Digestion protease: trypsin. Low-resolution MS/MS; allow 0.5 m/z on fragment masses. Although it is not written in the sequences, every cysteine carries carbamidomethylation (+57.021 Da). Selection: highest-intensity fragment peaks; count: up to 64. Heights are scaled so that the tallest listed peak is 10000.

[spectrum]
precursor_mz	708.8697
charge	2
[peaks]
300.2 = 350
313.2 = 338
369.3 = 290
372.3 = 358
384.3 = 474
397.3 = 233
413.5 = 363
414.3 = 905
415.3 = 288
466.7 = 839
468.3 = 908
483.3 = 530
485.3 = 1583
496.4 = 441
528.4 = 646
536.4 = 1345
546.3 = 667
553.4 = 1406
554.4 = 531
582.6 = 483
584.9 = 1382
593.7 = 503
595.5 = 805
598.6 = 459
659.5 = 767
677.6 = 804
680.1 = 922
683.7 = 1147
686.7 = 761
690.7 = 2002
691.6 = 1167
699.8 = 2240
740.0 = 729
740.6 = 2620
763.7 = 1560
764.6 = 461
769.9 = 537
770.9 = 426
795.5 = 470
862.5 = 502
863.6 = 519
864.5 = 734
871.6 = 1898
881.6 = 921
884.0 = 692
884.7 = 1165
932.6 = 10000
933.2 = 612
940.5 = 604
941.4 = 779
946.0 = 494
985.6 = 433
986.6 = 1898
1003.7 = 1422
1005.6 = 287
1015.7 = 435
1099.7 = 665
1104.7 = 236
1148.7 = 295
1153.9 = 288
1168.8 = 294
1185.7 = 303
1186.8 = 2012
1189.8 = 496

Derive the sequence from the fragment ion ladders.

The precursor ion at m/z 708.8697 carries charge 2+, so its neutral mass is 1415.725 Da.

From a start of water plus a proton (19.018), the y ions read from the C-terminal end:
y 384.3: +365.3 = residues left unassigned
y 483.3: +99.0 = V
y 582.6: +99.3 = V
y 683.7: +101.1 = T
y 740.6: +56.9 = G
y 871.6: +131.0 = M
y 986.6: +115.0 = D
y 1099.7: +113.1 = L/I
y 1186.8: +87.1 = S
Going from the last y ion to the whole peptide (MH+): 229.9 = a gap that fits D + D, or E + T, or M + V (order open)

b ions in order from the N-terminus, measured from a proton (1.007):
b 546.3: +545.3 = residues left unassigned
b 677.6: +131.3 = M
b 1104.7: +427.1 = residues left unassigned
What is left from the last b ion to MH+ less water: 294.0 = a gap that fits F + F, or F + M(+15.99), or M + Y, or M(+15.99) + M(+15.99) (order open)

From b 1104.7, y 384.3 and the neutral mass: 71.3 = A

The steps fix <gap 229.9>SLDMGTVVA<gap 294.0>, where a mass stands for residues that they leave open. Each L may be isoleucine.

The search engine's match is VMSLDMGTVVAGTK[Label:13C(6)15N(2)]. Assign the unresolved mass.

The gap of 229.9 is VM, calculated 230.109.
The gap of 294.0 is GTK[Label:13C(6)15N(2)], calculated 294.178.
Peptide mass: 1415.724 Da (calculated).

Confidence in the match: very strong, 99%
Explained peaks: 300.2 -> b3-H2O | 384.3 -> y4 | 413.5 -> b4-H2O | 483.3 -> y5 | 528.4 -> b5-H2O | 546.3 -> b5 | 582.6 -> y6 | 677.6 -> b6 | 683.7 -> y7 | 740.6 -> y8 | 871.6 -> y9 | 986.6 -> y10 | 1005.6 -> a10 | 1015.7 -> b10-H2O | 1099.7 -> y11 | 1104.7 -> b11 | 1186.8 -> y12